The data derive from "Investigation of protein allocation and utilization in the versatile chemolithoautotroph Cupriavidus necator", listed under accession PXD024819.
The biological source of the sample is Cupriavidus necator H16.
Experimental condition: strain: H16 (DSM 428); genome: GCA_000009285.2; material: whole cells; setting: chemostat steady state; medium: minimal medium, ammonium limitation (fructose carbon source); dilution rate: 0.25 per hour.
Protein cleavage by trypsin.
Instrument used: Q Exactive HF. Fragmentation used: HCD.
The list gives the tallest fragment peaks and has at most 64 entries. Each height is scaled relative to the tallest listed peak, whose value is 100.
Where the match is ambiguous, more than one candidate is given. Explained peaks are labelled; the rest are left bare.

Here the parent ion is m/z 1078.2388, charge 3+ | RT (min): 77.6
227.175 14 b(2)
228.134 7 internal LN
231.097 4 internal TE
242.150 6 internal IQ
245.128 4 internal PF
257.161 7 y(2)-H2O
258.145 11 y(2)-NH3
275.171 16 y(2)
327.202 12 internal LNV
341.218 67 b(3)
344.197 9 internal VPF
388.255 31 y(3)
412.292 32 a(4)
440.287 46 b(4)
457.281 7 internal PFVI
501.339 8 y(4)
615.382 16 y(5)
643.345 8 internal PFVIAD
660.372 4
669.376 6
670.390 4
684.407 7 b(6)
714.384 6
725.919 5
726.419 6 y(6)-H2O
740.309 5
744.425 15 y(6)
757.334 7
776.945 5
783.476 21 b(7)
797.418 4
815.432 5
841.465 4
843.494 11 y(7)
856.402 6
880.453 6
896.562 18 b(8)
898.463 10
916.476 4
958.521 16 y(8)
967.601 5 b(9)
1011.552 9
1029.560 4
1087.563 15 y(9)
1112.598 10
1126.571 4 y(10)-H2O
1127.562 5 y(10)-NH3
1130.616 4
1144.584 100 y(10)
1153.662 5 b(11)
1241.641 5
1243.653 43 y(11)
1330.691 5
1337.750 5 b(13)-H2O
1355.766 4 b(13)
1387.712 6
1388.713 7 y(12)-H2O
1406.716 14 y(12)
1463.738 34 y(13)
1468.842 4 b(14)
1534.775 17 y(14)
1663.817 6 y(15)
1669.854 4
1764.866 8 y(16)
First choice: LLNVPFVIADATTLTEAGYVGEDVENIIQK - high, 99%
PTMs: none | Molecular formula: C146H234N34O48 | Calculated mass: 3231.6915 Da | Precursor mass error: +1.0 ppm | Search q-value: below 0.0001 | Source protein: ATP-dependent Clp protease ATP-binding subunit ClpX (clpX, Q0KBK3) | Position in protein: 138-167 | Protein's organism: Cupriavidus necator | Residues whose order the peaks leave open: P5-F6, D10-A11, Q29-K30